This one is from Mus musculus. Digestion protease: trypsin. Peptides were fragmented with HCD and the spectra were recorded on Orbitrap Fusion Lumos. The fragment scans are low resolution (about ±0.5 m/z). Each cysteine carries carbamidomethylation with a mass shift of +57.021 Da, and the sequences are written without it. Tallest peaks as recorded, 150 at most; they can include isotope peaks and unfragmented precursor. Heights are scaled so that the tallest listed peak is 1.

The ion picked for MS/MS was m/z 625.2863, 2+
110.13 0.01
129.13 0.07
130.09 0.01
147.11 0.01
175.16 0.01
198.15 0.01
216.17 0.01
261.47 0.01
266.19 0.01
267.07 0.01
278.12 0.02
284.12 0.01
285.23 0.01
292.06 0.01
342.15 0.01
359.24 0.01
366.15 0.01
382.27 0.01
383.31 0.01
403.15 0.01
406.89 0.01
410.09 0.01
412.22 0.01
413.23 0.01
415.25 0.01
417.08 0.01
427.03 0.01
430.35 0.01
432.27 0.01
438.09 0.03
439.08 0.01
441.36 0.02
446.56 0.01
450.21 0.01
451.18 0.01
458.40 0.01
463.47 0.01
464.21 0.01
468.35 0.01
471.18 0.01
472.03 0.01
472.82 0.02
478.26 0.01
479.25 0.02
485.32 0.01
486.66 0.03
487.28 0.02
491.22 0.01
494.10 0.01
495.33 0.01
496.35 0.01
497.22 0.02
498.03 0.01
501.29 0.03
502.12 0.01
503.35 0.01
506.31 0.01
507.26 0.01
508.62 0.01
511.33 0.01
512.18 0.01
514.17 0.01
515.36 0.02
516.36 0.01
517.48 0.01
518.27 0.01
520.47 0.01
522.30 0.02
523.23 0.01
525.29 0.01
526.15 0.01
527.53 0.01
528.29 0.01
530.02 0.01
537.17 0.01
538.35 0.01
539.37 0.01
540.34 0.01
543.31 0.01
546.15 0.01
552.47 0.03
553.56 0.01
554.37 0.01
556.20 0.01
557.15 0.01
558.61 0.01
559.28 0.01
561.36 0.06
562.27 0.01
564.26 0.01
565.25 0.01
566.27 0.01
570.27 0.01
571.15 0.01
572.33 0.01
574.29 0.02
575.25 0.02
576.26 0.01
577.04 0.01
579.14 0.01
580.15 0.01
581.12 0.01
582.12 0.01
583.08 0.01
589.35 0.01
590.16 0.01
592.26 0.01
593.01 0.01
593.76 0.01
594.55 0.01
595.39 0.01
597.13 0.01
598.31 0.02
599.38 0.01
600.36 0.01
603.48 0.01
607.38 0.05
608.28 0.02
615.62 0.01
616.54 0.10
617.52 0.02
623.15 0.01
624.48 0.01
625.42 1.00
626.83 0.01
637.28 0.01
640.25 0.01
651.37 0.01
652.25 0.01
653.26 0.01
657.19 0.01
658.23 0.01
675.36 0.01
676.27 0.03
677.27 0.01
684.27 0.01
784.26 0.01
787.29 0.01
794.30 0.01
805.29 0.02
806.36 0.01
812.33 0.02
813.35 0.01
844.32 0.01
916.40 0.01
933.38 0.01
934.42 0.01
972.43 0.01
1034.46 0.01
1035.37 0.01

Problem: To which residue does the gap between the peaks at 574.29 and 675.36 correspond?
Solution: Gap 101.07: threonine (T), residue mass 101.05.

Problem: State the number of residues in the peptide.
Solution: It contains 10 residues.

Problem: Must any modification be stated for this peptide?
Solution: No, none.

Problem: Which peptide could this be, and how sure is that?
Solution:
1. KSTQETHCMK (confidence 0.99)

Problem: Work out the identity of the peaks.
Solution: 110.13 = imm. H | 129.13 = y1-H2O+ | 147.11 = y1+ | 198.15 = b2-H2O+ | 216.17 = b2+ | 278.12 = y2+ | 438.09 = y3+ | 439.08 = y3+ iso1 | 556.20 = b5-H2O+ | 561.36 = y9++ | 574.29 = b5+ | 575.25 = y4+ | 576.26 = y4+ iso1 | 616.54 = precursor-H2O++ | 675.36 = b6+ | 676.27 = y5+ | 677.27 = y5+ iso1 | 787.29 = y6-H2O+ | 794.30 = b7-H2O+ | 805.29 = y6+ | 806.36 = y6+ iso1 | 812.33 = b7+ | 813.35 = b7+ iso1 | 933.38 = y7+ | 934.42 = y7+ iso1 | 972.43 = b8+ | 1034.46 = y8+ | 1035.37 = y8+ iso1

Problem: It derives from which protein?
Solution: E3 ubiquitin-protein ligase TRIM21 (Trim21, Q62191), residues 89 to 98.

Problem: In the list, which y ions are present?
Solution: y1, y2, y3, y4, y5, y6, y7, y8 and y9.

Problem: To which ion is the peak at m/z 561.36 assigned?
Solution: m/z 561.36 is due to y9++, that is, the last 9 residues (STQETHCMK), charge 2+.